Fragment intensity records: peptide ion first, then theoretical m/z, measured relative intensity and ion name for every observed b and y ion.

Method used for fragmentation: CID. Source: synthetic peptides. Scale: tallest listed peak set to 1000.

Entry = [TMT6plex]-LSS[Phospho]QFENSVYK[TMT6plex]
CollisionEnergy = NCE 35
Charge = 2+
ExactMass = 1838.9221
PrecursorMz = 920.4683
(343.254 | 750) [b1]
(376.276 | 670) [y1]
(430.286 | 320) [b2]
(539.339 | 930) [y2]
(597.285 | 20) [b3]
(638.407 | 300) [y3]
(705.829 | 30) [y9(2+)]
(725.440 | 470) [y4]
(749.345 | 40) [y10(2+)]
(839.482 | 1000) [y5]
(968.525 | 480) [y6]
(1001.454 | 460) [b6]
(1115.593 | 810) [y7]
(1202.529 | 30) [b8]
(1243.652 | 860) [y8]
(1301.598 | 60) [b9]
(1410.650 | 140) [y9]
(1464.661 | 350) [b10]
(1497.682 | 150) [y10]
END

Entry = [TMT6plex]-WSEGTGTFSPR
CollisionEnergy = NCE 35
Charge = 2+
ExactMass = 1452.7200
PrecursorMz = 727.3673
(272.172 | 60) [y2]
(359.204 | 40) [y3]
(416.250 | 320) [b1]
(503.282 | 160) [b2]
(506.272 | 60) [y4]
(607.320 | 40) [y5]
(632.324 | 600) [b3]
(664.341 | 130) [y6]
(689.346 | 90) [b4]
(765.389 | 100) [y7]
(790.393 | 140) [b5]
(822.410 | 800) [y8]
(847.415 | 100) [b6]
(948.462 | 190) [b7]
(951.453 | 200) [y9]
(1038.485 | 1000) [y10]
(1095.531 | 220) [b8]
(1182.563 | 370) [b9]
(1279.616 | 100) [b10]
END

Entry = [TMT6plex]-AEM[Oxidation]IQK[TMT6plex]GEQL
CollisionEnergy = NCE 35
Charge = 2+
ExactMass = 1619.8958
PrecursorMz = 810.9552
(301.207 | 100) [b1]
(402.245 | 60) [y5(2+)]
(430.250 | 290) [b2]
(577.285 | 90) [b3]
(588.347 | 340) [b6(2+)]
(616.857 | 100) [b7(2+)]
(681.379 | 650) [b8(2+)]
(690.369 | 130) [b4]
(745.408 | 1000) [b9(2+)]
(803.482 | 320) [y5]
(818.428 | 50) [b5]
(931.541 | 200) [y6]
(1044.625 | 130) [y7]
(1175.686 | 20) [b6]
(1191.661 | 150) [y8]
(1232.707 | 10) [b7]
(1320.703 | 70) [y9]
(1361.750 | 20) [b8]
END

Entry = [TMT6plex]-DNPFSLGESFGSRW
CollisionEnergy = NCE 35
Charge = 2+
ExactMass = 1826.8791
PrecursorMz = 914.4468
(345.197 | 550) [b1]
(361.198 | 20) [y2]
(448.230 | 30) [y3]
(459.240 | 490) [b2]
(505.252 | 80) [y4]
(556.293 | 130) [b3]
(636.804 | 10) [y11(2+)]
(652.320 | 120) [y5]
(685.330 | 30) [y12(2+)]
(703.361 | 370) [b4]
(739.352 | 1000) [y6]
(790.393 | 490) [b5]
(812.402 | 570) [b13(2+)]
(868.395 | 120) [y7]
(903.477 | 150) [b6]
(925.416 | 440) [y8]
(960.499 | 210) [b7]
(1038.500 | 280) [y9]
(1089.541 | 770) [b8]
(1125.532 | 420) [y10]
(1176.573 | 190) [b9]
(1272.601 | 120) [y11]
(1323.642 | 100) [b10]
(1369.654 | 940) [y12]
(1380.663 | 90) [b11]
(1467.695 | 110) [b12]
(1483.696 | 810) [y13]
END

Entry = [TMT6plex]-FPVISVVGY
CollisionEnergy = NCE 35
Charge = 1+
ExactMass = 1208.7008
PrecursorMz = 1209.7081
(377.239 | 140) [b1]
(474.291 | 40) [b2]
(573.360 | 260) [b3]
(686.444 | 470) [b4]
(773.476 | 550) [b5]
(833.477 | 160) [y8]
(872.544 | 840) [b6]
(971.613 | 1000) [b7]
(1028.634 | 520) [b8]
END

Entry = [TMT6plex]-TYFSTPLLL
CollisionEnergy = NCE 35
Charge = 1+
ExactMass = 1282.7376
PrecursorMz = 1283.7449
(455.323 | 10) [y4]
(494.281 | 110) [b2]
(641.350 | 250) [b3]
(728.382 | 290) [b4]
(829.429 | 870) [b5]
(926.482 | 10) [b6]
(953.534 | 10) [y8]
(1039.566 | 560) [b7]
(1152.650 | 1000) [b8]
END

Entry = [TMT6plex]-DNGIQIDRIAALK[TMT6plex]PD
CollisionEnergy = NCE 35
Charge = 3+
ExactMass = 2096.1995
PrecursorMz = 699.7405
(231.098 | 87) [y2]
(345.197 | 159) [b1]
(386.742 | 101) [y5(2+)]
(459.240 | 72) [b2]
(478.803 | 29) [y7(2+)]
(516.262 | 130) [b3]
(556.853 | 1000) [y8(2+)]
(571.312 | 478) [b8(2+)]
(588.355 | 116) [y3]
(614.367 | 261) [y9(2+)]
(627.854 | 87) [b9(2+)]
(629.346 | 261) [b4]
(663.372 | 261) [b10(2+)]
(670.909 | 159) [y10(2+)]
(734.938 | 43) [y11(2+)]
(755.433 | 130) [b12(2+)]
(757.404 | 275) [b5]
(772.477 | 174) [y5]
(791.480 | 29) [y12(2+)]
(819.991 | 261) [y13(2+)]
(843.514 | 246) [y6]
(870.488 | 174) [b6]
(877.012 | 638) [y14(2+)]
(934.062 | 87) [b13(2+)]
(956.598 | 261) [y7]
(982.588 | 29) [b14(2+)]
(985.515 | 725) [b7]
(1112.699 | 43) [y8]
(1227.726 | 14) [y9]
(1325.737 | 14) [b10]
(1509.859 | 29) [b12]
END

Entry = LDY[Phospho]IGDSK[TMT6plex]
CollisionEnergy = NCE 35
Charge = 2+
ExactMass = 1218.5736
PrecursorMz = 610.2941
(229.118 | 10) [b2]
(376.276 | 250) [y1]
(463.308 | 390) [y2]
(472.148 | 540) [b3]
(496.239 | 80) [y6(2+)]
(553.752 | 70) [y7(2+)]
(578.335 | 220) [y3]
(585.232 | 460) [b4]
(635.356 | 1000) [y4]
(642.253 | 60) [b5]
(748.440 | 320) [y5]
(757.280 | 190) [b6]
(844.312 | 60) [b7]
(991.470 | 40) [y6]
END

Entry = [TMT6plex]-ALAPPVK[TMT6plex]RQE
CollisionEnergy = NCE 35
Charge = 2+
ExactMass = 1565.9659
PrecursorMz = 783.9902
(301.207 | 240) [b1]
(414.291 | 420) [b2]
(432.220 | 20) [y3]
(485.328 | 540) [b3]
(541.830 | 210) [y7(2+)]
(568.384 | 20) [b7(2+)]
(577.348 | 40) [y8(2+)]
(582.381 | 30) [b4]
(633.890 | 50) [y9(2+)]
(646.434 | 130) [b8(2+)]
(710.464 | 130) [b9(2+)]
(789.478 | 10) [y4]
(888.546 | 10) [y5]
(985.599 | 70) [y6]
(1082.652 | 1000) [y7]
(1135.760 | 30) [b7]
(1153.689 | 250) [y8]
(1266.773 | 120) [y9]
END

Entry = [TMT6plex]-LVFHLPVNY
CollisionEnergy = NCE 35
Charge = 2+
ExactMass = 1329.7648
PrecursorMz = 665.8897
(296.124 | 120) [y2]
(343.254 | 10) [b1]
(363.729 | 100) [b4(2+)]
(395.193 | 10) [y3]
(420.271 | 140) [b5(2+)]
(442.323 | 30) [b2]
(468.797 | 50) [b6(2+)]
(492.245 | 550) [y4]
(518.331 | 250) [b7(2+)]
(575.353 | 240) [b8(2+)]
(589.391 | 60) [b3]
(605.329 | 110) [y5]
(726.450 | 290) [b4]
(742.388 | 10) [y6]
(839.534 | 1000) [b5]
(1035.655 | 20) [b7]
END